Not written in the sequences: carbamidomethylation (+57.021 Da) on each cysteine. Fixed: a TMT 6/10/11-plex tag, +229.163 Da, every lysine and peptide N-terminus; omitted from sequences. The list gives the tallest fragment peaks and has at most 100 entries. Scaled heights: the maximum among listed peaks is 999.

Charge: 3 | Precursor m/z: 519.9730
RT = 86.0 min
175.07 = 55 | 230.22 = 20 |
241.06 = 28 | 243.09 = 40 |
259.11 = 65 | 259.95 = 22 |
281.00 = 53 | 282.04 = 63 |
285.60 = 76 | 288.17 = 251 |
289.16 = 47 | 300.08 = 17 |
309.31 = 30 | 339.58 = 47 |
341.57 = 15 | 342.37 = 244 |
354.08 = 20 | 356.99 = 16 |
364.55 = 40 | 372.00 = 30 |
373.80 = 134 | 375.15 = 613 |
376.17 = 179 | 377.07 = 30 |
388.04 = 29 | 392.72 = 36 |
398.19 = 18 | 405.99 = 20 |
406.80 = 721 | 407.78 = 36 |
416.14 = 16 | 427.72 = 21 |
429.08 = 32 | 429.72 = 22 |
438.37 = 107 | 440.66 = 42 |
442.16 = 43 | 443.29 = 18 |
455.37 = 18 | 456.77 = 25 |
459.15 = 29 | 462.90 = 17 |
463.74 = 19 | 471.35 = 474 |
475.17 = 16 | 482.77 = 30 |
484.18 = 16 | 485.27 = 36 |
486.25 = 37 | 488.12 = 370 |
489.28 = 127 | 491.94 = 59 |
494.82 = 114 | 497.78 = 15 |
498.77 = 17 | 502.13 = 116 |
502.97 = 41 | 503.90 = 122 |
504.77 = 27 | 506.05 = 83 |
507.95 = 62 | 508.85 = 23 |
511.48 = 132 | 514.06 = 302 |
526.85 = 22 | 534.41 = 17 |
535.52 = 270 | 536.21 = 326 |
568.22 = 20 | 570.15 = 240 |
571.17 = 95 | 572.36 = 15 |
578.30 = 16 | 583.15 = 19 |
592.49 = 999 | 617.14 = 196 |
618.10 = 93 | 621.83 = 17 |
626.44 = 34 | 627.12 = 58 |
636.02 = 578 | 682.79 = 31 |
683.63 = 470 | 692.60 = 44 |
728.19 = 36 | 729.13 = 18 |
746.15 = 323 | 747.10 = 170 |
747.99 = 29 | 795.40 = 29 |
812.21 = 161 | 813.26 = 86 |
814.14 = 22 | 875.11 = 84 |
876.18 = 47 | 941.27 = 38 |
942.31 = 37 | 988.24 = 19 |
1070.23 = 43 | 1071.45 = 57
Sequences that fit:
* VLQLEEELSLR (confidence 0.99)
Modifications: only the fixed ones; Elemental formula: C66[13C]4H121N16[15N]O22; Calculated mass: 1556.8977 Da; Explained intensity: 67%; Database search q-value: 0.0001; Observed mass: 1556.897 Da; Residues the ladder does not order: V1-L2
Ion assignments:
y1	175.07
y2	288.17
y6^2+	373.80
y3	375.15
y3 M+1	376.17
b5^2+	406.80
y7^2+	438.37
b2	442.16
b6^2+	471.35
y4	488.12
y4 M+1	489.28
y8^2+	494.82
precursor-H2O^3+	514.06
b7^2+	536.21
b3	570.15
b3 M+1	571.17
b8^2+	592.49
y5	617.14
y5 M+1	618.10
b9^2+	636.02
y6	746.15
y6 M+1	747.10
b5	812.21
b5 M+1	813.26
y7	875.11
y7 M+1	876.18
b6	941.27

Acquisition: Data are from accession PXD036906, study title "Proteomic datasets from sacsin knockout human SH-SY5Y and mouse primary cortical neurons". Taxonomy: Mus musculus. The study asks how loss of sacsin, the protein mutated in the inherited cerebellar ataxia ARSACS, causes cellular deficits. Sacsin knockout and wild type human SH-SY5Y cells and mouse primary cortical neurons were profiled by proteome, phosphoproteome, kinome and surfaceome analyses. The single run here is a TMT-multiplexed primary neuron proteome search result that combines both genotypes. Digestion: trypsin. The spectra were recorded with CID fragmentation. Fragment m/z values are accurate only to about 0.5.